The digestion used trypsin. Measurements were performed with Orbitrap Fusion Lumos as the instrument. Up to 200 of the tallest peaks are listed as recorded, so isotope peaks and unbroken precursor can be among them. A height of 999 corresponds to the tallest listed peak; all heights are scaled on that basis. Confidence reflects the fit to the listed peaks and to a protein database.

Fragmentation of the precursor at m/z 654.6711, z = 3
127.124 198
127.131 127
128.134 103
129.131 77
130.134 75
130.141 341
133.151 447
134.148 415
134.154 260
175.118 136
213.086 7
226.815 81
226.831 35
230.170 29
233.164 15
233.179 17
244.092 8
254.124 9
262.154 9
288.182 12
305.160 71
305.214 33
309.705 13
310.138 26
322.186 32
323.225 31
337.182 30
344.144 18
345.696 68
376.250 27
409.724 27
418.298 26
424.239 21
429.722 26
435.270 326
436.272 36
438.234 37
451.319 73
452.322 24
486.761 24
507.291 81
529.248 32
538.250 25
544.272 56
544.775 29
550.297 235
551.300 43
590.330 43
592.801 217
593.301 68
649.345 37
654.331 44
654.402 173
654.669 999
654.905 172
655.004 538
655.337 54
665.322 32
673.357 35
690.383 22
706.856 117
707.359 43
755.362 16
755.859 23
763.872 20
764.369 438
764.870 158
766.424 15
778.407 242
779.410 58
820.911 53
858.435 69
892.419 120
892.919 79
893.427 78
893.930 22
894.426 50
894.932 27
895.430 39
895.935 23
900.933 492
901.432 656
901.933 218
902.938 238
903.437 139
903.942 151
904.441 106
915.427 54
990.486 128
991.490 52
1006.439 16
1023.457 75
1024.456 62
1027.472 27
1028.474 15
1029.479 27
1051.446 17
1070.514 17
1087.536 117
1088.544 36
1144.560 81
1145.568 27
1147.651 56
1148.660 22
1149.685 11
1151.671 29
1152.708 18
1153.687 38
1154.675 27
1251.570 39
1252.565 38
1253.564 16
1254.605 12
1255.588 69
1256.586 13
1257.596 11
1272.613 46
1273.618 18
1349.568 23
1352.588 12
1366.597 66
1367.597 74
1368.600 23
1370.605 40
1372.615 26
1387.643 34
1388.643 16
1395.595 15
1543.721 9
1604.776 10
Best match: (+304.21)-GGRDQGPPDLDDIFR (very high, 99%)
Mass error: -0.6 ppm | Cleavages seen: 11 of 14 | Neutral mass: 1960.991 Da | Order not fixed by the main ion series: G1-R3, P8-D9
Assignments: 127.124 tag reporter | 127.131 tag reporter | 128.134 tag reporter | 129.131 tag reporter | 130.134 tag reporter | 130.141 tag reporter | 133.151 tag reporter | 134.148 tag reporter | 134.154 tag reporter | 175.118 y1 | 213.086 internal PD | 244.092 internal DQ | 288.182 b3++ | 305.160 y2-NH3 | 305.214 cleaved tag | 310.138 internal PPD | 322.186 y2 | 337.182 b4-NH3++ | 344.144 internal DLD | 345.696 b4++ | 409.724 b5++ | 429.722 b6-NH3++ | 435.270 y3 | 436.272 y3 isotope | 438.234 b6++ | 486.761 b7++ | 538.250 internal PPDLD | 544.272 y9++ | 544.775 y9++ isotope | 550.297 y4 | 551.300 y4 isotope | 592.801 b9++ | 593.301 b9++ isotope | 649.345 b10++ | 654.669 prec+++ | 655.004 prec+++ isotope | 655.337 prec+++ 2nd isotope | 665.322 y5 | 673.357 b4-NH3 | 690.383 b4 | 706.856 b11++ | 707.359 b11++ isotope | 755.362 b12-H2O++ | 755.859 b12-NH3++ | 764.369 b12++ | 764.870 b12++ isotope | 778.407 y6 | 779.410 y6 isotope | 820.911 b13++ | 858.435 b6-NH3 | 990.486 y8 | 991.490 y8 isotope | 1070.514 y9-NH3 | 1087.536 y9 | 1088.544 y9 isotope | 1144.560 y10 | 1145.568 y10 isotope | 1254.605 y11-H2O | 1255.588 y11-NH3 | 1256.586 y11-NH3 isotope | 1257.596 y11-NH3 2nd isotope | 1272.613 y11 | 1273.618 y11 isotope | 1387.643 y12 | 1388.643 y12 isotope